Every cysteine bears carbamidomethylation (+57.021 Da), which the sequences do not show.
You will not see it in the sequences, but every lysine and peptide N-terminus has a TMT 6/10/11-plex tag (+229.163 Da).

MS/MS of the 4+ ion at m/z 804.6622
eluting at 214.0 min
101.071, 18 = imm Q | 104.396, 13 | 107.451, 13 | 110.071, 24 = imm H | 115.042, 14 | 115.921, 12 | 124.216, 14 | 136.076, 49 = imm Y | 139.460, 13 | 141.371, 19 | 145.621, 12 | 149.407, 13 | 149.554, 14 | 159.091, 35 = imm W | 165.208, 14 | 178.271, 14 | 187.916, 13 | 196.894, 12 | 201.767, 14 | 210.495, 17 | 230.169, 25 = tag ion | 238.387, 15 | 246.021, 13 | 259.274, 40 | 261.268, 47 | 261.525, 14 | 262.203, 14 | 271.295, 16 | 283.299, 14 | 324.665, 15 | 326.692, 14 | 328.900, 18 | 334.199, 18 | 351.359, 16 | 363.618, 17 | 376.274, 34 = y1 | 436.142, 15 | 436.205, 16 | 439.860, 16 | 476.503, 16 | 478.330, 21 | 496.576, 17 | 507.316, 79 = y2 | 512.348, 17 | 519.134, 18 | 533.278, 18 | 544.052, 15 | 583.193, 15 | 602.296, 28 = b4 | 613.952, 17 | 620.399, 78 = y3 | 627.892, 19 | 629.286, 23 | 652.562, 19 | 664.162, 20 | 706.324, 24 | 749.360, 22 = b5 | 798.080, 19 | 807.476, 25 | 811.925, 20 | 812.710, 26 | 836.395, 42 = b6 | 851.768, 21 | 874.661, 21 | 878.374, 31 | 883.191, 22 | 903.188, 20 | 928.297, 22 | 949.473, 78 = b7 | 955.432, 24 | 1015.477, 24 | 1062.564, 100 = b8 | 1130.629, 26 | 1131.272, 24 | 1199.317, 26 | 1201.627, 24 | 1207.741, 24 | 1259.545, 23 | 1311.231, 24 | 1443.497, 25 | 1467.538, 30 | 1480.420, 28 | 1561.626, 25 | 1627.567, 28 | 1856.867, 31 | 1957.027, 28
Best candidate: ADADFSLIHYAGQVDYSAQQWLMK (confidence 90%)
PTMs: only the fixed ones
Formula: C141[13C]8H221N33[15N]2O42S
Calculated monoisotopic mass: 3214.6163 Da
Bond coverage: 8 of 23
Protein match: Myosin heavy chain (MGAL_10B062845, A0A8B6EPW8)
Position in protein: 100-123
Precursor neutral mass: 3214.620 Da
Order not fixed by the main ion series: A1-D4, H9-W21

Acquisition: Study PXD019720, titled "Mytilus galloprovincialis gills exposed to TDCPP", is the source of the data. In terms of species, the sample is from Mytilus galloprovincialis. Experimental condition: run type: fraction series; material: gills; mixed conditions: control, solvent control (acetone) and TDCPP 10 µg/L at 7 and 28 days; extract: high pH reversed-phase peptide fraction; fraction: fraction 6. Protease used: trypsin. The mass spectrometer was LTQ Orbitrap Elite.